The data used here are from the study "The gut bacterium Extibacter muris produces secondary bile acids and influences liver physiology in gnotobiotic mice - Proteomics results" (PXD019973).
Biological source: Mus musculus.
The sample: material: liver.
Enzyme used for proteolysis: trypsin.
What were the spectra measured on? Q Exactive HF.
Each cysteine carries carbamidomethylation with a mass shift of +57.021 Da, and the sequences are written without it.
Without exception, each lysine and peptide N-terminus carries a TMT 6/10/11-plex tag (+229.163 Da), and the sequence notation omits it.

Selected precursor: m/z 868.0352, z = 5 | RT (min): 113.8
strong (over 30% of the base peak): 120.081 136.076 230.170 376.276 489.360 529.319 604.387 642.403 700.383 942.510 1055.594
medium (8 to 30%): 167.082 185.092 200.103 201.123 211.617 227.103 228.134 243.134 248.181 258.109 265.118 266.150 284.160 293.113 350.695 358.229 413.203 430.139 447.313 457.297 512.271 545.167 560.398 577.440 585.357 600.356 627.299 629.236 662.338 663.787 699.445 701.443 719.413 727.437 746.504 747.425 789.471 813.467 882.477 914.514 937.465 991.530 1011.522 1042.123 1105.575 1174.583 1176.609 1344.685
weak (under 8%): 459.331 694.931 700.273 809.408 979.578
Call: QVQDLELPSVEVDPCGDAQAAAEGAVLGLYEYDDLK 0.90
Elemental formula: C184[13C]8H301N43[15N]2O66S
Precursor error: -2.6 ppm
Explained intensity: 68%
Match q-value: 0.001
Protein match: Cytosol aminopeptidase (Lap3, Q9CPY7)
Position in protein: 131-166
Species: Mus musculus
Precursor neutral mass: 4335.140 Da
Assigned peaks: imm(Y) (136.076), PS-H2O internal (167.082), PS internal (185.092), AQ internal (200.103), VQ internal (228.134), tag ion (230.170), LE internal (243.134), AEG internal (258.109), YE-CO internal (265.118), PSV-H2O internal (266.150), PSV internal (284.160), YE internal (293.113), b1 (358.229), y1 (376.276), PSVE internal (413.203), DPCG internal (430.139), b2 (457.297), y2 (489.360), PSVEV internal (512.271), b3 (585.357), y3 (604.387), PSVEVD internal (627.299), PCGDAQ internal (629.236), b4 (700.383), y4 (719.413), b5 (813.467), y5 (882.477), a6 (914.514), b6 (942.510), y6 (1011.522), b7 (1055.594), y7 (1174.583), y9 (1344.685)